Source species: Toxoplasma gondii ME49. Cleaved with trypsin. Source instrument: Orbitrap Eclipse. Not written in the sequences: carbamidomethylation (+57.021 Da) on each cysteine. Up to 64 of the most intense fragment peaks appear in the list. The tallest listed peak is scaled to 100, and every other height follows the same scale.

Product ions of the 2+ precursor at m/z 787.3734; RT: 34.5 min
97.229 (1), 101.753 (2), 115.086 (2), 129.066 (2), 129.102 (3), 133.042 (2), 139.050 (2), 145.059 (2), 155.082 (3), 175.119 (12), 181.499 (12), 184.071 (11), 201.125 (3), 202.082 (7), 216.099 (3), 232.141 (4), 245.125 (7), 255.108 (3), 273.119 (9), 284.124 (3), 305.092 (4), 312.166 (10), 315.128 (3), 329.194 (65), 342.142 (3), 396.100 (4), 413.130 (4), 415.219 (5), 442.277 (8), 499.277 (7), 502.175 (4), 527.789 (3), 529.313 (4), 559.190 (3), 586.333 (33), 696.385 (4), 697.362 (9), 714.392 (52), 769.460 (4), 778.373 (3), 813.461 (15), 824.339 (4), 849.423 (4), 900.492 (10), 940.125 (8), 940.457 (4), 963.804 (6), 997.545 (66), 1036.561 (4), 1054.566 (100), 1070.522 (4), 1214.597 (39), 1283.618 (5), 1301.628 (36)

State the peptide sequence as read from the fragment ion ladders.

The neutral mass calculated from the precursor m/z 787.3734 and charge 2+ is 1572.732 Da.

From a start of water plus a proton (19.018), the y ions read from the C-terminal end:
y1 175.119: +156.101 = R
y2 232.141: +57.022 = G
y3 329.194: +97.053 = P
y4 442.277: +113.083 = L/I
y5 529.313: +87.036 = S
y6 586.333: +57.020 = G
y7 714.392: +128.059 = Q
y8 813.461: +99.069 = V
y9 900.492: +87.031 = S
y10 997.545: +97.053 = P
y11 1054.566: +57.021 = G
y12 1214.597: +160.031 = C(+57.02)
y13 1301.628: +87.031 = S
Beyond the last y ion, up to the whole peptide (MH+): 272.11 = unidentified residues

b ladder from the N-terminus, baseline proton = 1.007:
b2 145.059: +144.052 = a gap (could be G + S, in either order)
b3 202.082: +57.023 = G
b4 273.119: +71.037 = A

What the steps support is [gap 144.052]GASCGPSVQGSLPGR; they leave the rest open. L stands for leucine or isoleucine, which have the same mass.

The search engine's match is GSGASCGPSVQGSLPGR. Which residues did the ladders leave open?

The gap of 144.052 is GS, calculated 144.053.
Peptide mass: 1572.731 Da (calculated).

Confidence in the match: 0.99
Interpreted peaks: 1054.566 (y11); 997.545 (y10); 329.194 (y3); 714.392 (y7); 1214.597 (y12); 1301.628 (y13); 586.333 (y6); 813.461 (y8); 175.119 (y1); 184.071 (b3-H2O); 900.492 (y9); 312.166 (y3-NH3); 697.362 (y7-NH3); 273.119 (b4); 442.277 (y4); 245.125 (a4); 499.277 (y10²⁺); 202.082 (b3); 1283.618 (y13-H2O); 529.313 (y5); 232.141 (y2); 305.092 (int SCG); 502.175 (b6-H2O); 696.385 (y7-H2O); 1036.561 (y11-H2O); 342.142 (b5-H2O); 216.099 (int SGA); 527.789 (y11²⁺); 559.190 (b7-H2O); 778.373 (p-H2O²⁺); 155.082 (int GP); 255.108 (b4-H2O); 201.125 (int SL); 145.059 (b2); 129.066 (int GA); 133.042 (immonium C(cam))